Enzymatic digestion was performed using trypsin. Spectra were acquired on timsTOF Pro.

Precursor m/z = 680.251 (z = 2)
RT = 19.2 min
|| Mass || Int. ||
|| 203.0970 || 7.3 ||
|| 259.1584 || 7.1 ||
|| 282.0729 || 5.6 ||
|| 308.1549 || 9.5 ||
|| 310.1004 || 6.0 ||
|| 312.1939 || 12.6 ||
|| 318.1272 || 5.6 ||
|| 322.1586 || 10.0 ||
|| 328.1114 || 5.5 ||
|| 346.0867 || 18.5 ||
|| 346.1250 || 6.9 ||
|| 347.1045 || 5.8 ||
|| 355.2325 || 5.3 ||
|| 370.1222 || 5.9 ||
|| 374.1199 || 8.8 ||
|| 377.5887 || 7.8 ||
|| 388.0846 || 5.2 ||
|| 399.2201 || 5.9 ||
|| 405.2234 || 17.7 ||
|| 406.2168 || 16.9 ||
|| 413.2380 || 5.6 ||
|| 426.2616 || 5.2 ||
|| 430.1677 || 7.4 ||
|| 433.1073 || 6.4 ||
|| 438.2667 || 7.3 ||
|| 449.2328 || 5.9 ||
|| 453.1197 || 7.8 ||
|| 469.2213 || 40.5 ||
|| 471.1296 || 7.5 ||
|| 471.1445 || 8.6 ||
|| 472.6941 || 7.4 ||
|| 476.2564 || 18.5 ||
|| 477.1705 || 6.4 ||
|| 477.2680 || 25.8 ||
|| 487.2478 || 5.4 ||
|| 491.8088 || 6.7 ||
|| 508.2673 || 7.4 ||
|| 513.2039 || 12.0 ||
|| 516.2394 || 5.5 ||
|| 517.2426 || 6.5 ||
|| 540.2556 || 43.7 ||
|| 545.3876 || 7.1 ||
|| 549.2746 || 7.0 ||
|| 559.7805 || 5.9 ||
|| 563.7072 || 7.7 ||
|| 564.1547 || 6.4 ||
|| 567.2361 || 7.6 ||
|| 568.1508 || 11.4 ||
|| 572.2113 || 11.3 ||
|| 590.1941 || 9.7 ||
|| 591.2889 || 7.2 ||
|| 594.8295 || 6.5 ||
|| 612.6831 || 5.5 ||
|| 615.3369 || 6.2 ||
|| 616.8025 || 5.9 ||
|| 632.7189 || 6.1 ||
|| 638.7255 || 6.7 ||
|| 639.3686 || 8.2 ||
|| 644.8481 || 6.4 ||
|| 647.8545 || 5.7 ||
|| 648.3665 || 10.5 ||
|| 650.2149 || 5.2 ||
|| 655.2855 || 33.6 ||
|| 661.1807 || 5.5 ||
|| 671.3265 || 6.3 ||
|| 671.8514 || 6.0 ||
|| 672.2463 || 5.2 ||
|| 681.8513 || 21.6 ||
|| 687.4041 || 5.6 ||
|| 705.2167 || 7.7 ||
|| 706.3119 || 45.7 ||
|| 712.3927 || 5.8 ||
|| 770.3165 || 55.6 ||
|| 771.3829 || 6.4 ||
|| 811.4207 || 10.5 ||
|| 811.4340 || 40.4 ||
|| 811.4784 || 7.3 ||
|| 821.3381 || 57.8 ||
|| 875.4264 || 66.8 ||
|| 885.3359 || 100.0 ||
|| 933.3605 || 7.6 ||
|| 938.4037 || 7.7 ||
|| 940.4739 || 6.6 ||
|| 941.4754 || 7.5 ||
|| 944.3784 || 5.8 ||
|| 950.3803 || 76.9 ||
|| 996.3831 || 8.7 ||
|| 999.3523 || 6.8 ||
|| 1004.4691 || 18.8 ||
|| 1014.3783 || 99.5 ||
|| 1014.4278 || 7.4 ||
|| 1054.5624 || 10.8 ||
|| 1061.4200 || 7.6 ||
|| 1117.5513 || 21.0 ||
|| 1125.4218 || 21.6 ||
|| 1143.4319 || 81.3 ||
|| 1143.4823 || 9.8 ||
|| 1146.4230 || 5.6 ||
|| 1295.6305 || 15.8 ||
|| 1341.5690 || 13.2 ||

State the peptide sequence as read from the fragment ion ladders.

The precursor has m/z 680.251 and charge 2+, which gives a neutral mass of 1358.487 Da.

y series, read from the C-terminus, beginning at water plus a proton (19.018):
y2 322.1586: +303.1408 = maybe M(+15.99) + R; order not shown
y3 469.2213: +147.0627 = F
y4 540.2556: +71.0343 = A
y5 655.2855: +115.0299 = D
y6 770.3165: +115.0310 = D
y7 885.3359: +115.0194 = D
y8 1014.3783: +129.0424 = E
y9 1143.4319: +129.0536 = E
How far from the last y ion to MH+? 216.06 = maybe D + T, or E + S; order not shown

b series, read from the N-terminus, beginning at a proton (1.007):
b? 346.1250: +345.1177 = an unread stretch
b? 590.1941: +244.0691 = maybe D + E, or M(+15.99) + P; order not shown
b? 705.2167: +115.0226 = D

Reading, N- to C-terminus: [216.06 Da]EEDDDAF[303.1408 Da] (unresolved stretches are given as masses).

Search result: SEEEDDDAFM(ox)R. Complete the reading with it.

216.06 = SE (calculated 216.075)
303.1408 = M(ox)R (calculated 303.137)
Peptide mass: 1358.493 Da (calculated).

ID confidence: 99%
Ions assigned: 322.1586: y2, 469.2213: y3, 540.2556: y4, 655.2855: y5, 770.3165: y6, 885.3359: y7, 1014.3783: y8, 1143.4319: y9, 572.2113: y9²⁺, 346.1250: b3, 590.1941: b5, 705.2167: b6, 405.2234: y3-CH4SO, 591.2889: y5-CH4SO, 706.3119: y6-CH4SO, 821.3381: y7-CH4SO, 950.3803: y8-CH4SO, 996.3831: y8-H2O, 1125.4218: y9-H2O, 563.7072: y9-NH3²⁺, 328.1114: b3-H2O, 318.1272: a3, 346.0867: internal DDD, 374.1199: internal EED